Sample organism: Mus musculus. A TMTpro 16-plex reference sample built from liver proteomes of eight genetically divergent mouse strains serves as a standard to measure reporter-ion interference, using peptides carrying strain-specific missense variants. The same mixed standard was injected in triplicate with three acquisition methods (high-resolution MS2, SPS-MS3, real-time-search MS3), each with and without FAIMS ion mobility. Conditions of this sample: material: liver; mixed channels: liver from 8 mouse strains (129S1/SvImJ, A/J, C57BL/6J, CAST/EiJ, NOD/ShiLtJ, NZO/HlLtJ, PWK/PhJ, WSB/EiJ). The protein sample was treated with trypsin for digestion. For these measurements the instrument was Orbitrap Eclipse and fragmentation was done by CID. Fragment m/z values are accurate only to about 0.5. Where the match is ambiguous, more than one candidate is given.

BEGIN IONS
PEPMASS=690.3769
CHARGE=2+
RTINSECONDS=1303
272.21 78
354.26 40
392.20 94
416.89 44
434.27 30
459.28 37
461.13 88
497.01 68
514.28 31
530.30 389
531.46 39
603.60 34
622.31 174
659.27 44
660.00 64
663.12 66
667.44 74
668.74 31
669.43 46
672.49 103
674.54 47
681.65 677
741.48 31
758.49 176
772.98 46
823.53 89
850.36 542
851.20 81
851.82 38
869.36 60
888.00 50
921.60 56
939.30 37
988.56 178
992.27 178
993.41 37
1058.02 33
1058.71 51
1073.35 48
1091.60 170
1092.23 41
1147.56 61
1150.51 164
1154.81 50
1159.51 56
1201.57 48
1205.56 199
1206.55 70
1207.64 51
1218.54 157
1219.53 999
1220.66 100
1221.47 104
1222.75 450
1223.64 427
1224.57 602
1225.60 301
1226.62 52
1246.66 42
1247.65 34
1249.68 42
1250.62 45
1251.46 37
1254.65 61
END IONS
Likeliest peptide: (tmtpro)-STEVEAAVNR
P(correct): 99%
Runners-up: n/a
Chemical formula: C51[13C]7H99N15[15N]2O21; Explained intensity: 36%; Bonds covered: 7 of 9; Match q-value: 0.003; Order not shown by the fragments: T2-E3, A7-V8
Explained peaks: 392.20 b1+; 459.28 y4+; 530.30 y5+; 531.46 y5+ 13C; 622.31 b3+; 659.27 y6+; 681.65 parent-H2O++; 758.49 y7+; 850.36 b5+; 851.20 b5+ 13C; 869.36 y8-H2O+; 921.60 b6+; 988.56 y9+; 1091.60 b8+; 1205.56 b9+; 1206.55 b9+ 13C